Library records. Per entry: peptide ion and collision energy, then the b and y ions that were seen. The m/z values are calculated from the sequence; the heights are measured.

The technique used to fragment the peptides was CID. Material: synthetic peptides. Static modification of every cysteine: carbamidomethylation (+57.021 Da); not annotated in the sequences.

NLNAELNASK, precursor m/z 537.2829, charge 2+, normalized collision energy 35
228.134 31 b2
234.145 4 y2
305.182 4 y3
331.179 1 y6^2+
342.177 6 b3
413.214 10 b4
419.225 10 y4
423.719 3 y8^2+
480.261 11 y9^2+
532.309 6 y5
542.257 1 b5
655.341 4 b6
661.352 20 y6
732.389 33 y7
769.384 2 b7
840.421 3 b8
846.432 100 y8
927.453 2 b9
959.516 1 y9

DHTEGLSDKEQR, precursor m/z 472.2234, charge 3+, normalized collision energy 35
175.119 2 y1
242.095 1 b4^2+
253.093 26 b2
270.606 1 b5^2+
280.661 12 y4^2+
303.178 25 y2
327.148 1 b6^2+
338.175 2 y5^2+
354.141 2 b3
370.664 1 b7^2+
381.691 7 y6^2+
428.178 29 b8^2+
432.220 12 y3
438.233 1 y7^2+
466.743 100 y8^2+
483.183 2 b4
492.225 1 b9^2+
531.265 13 y9^2+
540.205 2 b5
556.746 12 b10^2+
560.315 5 y4
581.789 91 y10^2+
620.776 1 b11^2+
650.318 1 y11^2+
653.289 4 b6
675.342 3 y5
740.321 2 b7
762.374 4 y6
855.348 4 b8
875.458 1 y7
932.480 1 y8
983.443 1 b9
1061.522 1 y9

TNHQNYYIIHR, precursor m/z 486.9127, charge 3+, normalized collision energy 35
156.593 2 y2^2+
175.119 10 y1
177.082 1 b3^2+
213.135 7 y3^2+
216.098 6 b2
241.111 1 b4^2+
269.677 15 y4^2+
312.178 29 y2
351.208 14 y5^2+
353.157 7 b3
379.664 11 b6^2+
425.262 100 y3
432.740 5 y6^2+
461.196 31 b7^2+
481.215 59 b4
517.738 11 b8^2+
538.346 99 y4
553.791 11 y8^2+
574.280 2 b9^2+
595.258 9 b5
622.320 77 y9^2+
642.810 12 b10^2+
679.342 1 y10^2+
701.409 41 y5
758.322 27 b6
864.473 1 y6
921.385 22 b7
978.516 1 y7
1034.469 8 b8
1147.553 2 b9

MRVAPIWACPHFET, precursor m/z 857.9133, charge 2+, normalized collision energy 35
249.108 1 y2
288.149 1 b2
387.217 1 b3
396.177 2 y3
427.739 1 b7^2+
431.182 1 y7^2+
458.254 6 b4
463.257 1 b8^2+
524.221 1 y8^2+
533.235 6 y4
543.273 3 b9^2+
555.307 1 b5
580.763 1 y9^2+
591.799 1 b10^2+
629.290 1 y10^2+
630.288 20 y5
660.329 38 b11^2+
668.391 11 b6
714.342 1 y12^2+
733.863 47 b12^2+
790.319 8 y6
792.393 2 y13^2+
798.384 100 b13^2+
861.356 1 y7
925.508 20 b8
1047.435 8 y8
1085.538 41 b9
1160.519 1 y9
1182.591 2 b10
1257.572 8 y10
1319.650 7 b11
1328.609 3 y11
1427.678 2 y12
1466.718 1 b12
1583.779 1 y13

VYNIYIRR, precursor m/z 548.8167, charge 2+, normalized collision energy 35
175.119 45 y1
263.139 29 b2
304.187 5 y4^2+
331.220 10 y2
360.729 13 y5^2+
377.182 56 b3
417.751 44 y6^2+
444.304 17 y3
490.266 22 b4
499.283 41 y7^2+
607.367 47 y4
653.329 9 b5
720.452 17 y5
766.413 6 b6
834.494 22 y6
922.515 100 b7
997.558 3 y7

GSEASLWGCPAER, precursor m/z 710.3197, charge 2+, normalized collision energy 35
274.103 1 b3
304.162 3 y2
345.140 4 b4
345.155 4 y6^2+
375.199 2 y3
432.173 4 b5
438.195 4 y7^2+
472.251 52 y4
538.253 1 y9^2+
545.257 24 b6
632.282 28 y5
638.293 8 y11^2+
681.809 4 y12^2+
689.304 100 y6
731.336 24 b7
788.357 12 b8
875.383 52 y7
948.388 15 b9
988.467 7 y8
1045.441 1 b10
1075.499 6 y9
1116.478 2 b11
1146.536 3 y10
1245.521 2 b12
1275.579 2 y11

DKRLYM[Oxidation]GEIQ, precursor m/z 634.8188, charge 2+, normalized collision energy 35
244.129 3 b2
260.160 16 y2
389.203 1 y3
400.230 7 b3
412.210 2 b6^2+
440.721 2 b7^2+
446.225 3 y4
505.242 41 b8^2+
513.258 9 y8^2+
513.314 9 b4
561.784 100 b9^2+
577.305 82 y9^2+
593.260 10 y5
676.378 16 b5
756.323 4 y6
823.413 21 b6
869.407 3 y7
880.435 6 b7
1009.477 45 b8
1025.508 8 y8
1122.561 54 b9
1153.603 1 y9

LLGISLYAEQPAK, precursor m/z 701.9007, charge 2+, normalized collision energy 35
218.150 1 y2
227.175 6 b2
284.197 11 b3
315.203 22 y3
397.281 11 b4
403.706 1 y7^2+
443.261 10 y4
460.248 1 y8^2+
484.313 9 b5
503.764 1 y9^2+
560.306 1 y10^2+
572.304 20 y5
588.817 6 y11^2+
597.397 15 b6
643.341 33 y6
645.359 5 y12^2+
760.460 11 b7
806.404 67 y7
831.497 7 b8
919.488 26 y8
960.540 11 b9
1006.520 100 y9
1088.599 27 b10
1119.604 5 y10
1176.626 38 y11
1185.651 1 b11
1256.688 7 b12
1289.710 1 y12

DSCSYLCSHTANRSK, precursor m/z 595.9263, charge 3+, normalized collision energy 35
203.066 4 b2
234.145 1 y2
288.167 1 y5^2+
338.690 1 y6^2+
363.097 4 b3
390.246 1 y3
407.220 1 y7^2+
450.736 4 y8^2+
504.289 2 y4
530.751 19 y9^2+
575.326 2 y5
587.293 36 y10^2+
606.226 1 b10^2+
613.192 1 b5
668.825 42 y11^2+
676.374 1 y6
698.766 1 b12^2+
712.341 100 y12^2+
726.276 1 b6
776.817 1 b13^2+
792.356 69 y13^2+
813.433 1 y7
820.333 1 b14^2+
886.307 1 b7
900.465 1 y8
973.339 1 b8
1060.495 1 y9
1110.398 1 b9
1173.579 1 y10
1282.483 1 b11

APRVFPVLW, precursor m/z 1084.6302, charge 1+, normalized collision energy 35
318.181 7 y2
325.198 9 b3
417.250 1 y3
424.267 9 b4
514.302 26 y4
571.335 23 b5
661.371 12 y5
668.388 3 b6
760.439 1 y6
767.456 30 b7
880.540 100 b8
916.540 90 y7
1013.593 8 y8

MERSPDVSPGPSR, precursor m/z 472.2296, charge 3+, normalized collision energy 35
175.119 1 y1
180.106 1 y3^2+
208.616 1 y4^2+
209.099 1 b3^2+
257.143 87 y5^2+
261.090 2 b2
262.151 1 y2
300.659 27 y6^2+
350.193 2 y7^2+
358.655 5 b6^2+
359.204 14 y3
408.189 21 b7^2+
416.225 19 y4
417.191 5 b3
451.705 81 b8^2+
456.233 3 y9^2+
499.749 1 y10^2+
500.232 5 b9^2+
504.223 1 b4
513.278 100 y5
528.743 4 b10^2+
577.799 6 y11^2+
600.310 15 y6
601.276 4 b5
620.785 1 b12^2+
642.321 7 y12^2+
699.378 2 y7
716.303 6 b6
814.405 1 y8
815.372 14 b7
902.404 31 b8
911.458 1 y9
1056.478 1 b10

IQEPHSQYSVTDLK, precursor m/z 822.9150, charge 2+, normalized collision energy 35
242.150 5 b2
260.197 11 y2
371.193 13 b3
375.224 2 y3
413.221 1 y7^2+
476.271 12 y4
477.251 1 y8^2+
492.233 2 b8^2+
520.767 2 y9^2+
575.340 6 y5
585.283 2 b10^2+
589.296 16 y10^2+
605.304 7 b5
635.807 4 b11^2+
637.822 60 y11^2+
662.372 8 y6
692.336 10 b6
693.320 51 b12^2+
702.344 12 y12^2+
749.862 6 b13^2+
766.373 9 y13^2+
825.435 1 y7
953.494 12 y8
983.458 14 b8
1040.526 39 y9
1070.490 5 b9
1169.559 10 b10
1177.585 3 y10
1270.606 7 b11
1274.638 100 y11
1385.633 36 b12
1403.680 18 y12
1498.717 8 b13

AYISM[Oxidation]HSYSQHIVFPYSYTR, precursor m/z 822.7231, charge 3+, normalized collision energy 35
235.108 2 b2
276.167 2 y2
345.166 1 y5^2+
348.192 1 b3
360.163 1 b6^2+
435.224 2 b4
439.230 3 y3
467.227 1 y7^2+
485.210 1 b8^2+
516.761 2 y8^2+
526.262 3 y4
573.303 2 y9^2+
582.259 2 b5
592.756 3 b10^2+
641.833 8 y10^2+
661.285 46 b11^2+
689.325 4 y5
705.862 3 y11^2+
717.827 81 b12^2+
719.318 20 b6
749.378 11 y12^2+
767.361 72 b13^2+
786.378 69 y6
806.350 13 b7
830.910 4 y13^2+
840.896 26 b14^2+
874.426 15 y14^2+
889.422 2 b15^2+
933.446 68 y7
942.955 10 y15^2+
969.413 5 b8
1014.470 4 b17^2+
1016.473 7 y16^2+
1032.515 100 y8
1056.446 3 b9
1059.989 45 y17^2+
1116.531 16 y18^2+
1145.599 20 y9
1146.525 15 b19^2+
1184.504 13 b10
1282.658 4 y10
1321.563 1 b11
1410.716 1 y11
1434.647 1 b12
1497.749 1 y12
1533.715 1 b13
1660.812 1 y13
1680.784 1 b14
1747.844 1 y14

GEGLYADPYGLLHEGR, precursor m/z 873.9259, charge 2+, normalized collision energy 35
244.093 1 b3
357.177 2 b4
361.183 2 y3
498.242 10 y4
520.240 6 b5
521.277 7 y9^2+
578.791 2 y10^2+
591.277 3 b6
611.326 14 y5
614.309 7 y11^2+
695.841 13 y12^2+
706.304 18 b7
724.410 7 y6
752.383 4 y13^2+
758.359 2 b14^2+
780.894 10 y14^2+
781.432 16 y7
786.870 2 b15^2+
803.357 3 b8
845.415 11 y15^2+
944.495 3 y8
966.420 4 b9
1023.442 2 b10
1041.548 100 y9
1136.526 5 b11
1156.575 21 y10
1227.612 16 y11
1249.610 6 b12
1386.669 5 b13
1390.675 10 y12
1503.759 1 y13
1515.711 4 b14
1572.733 1 b15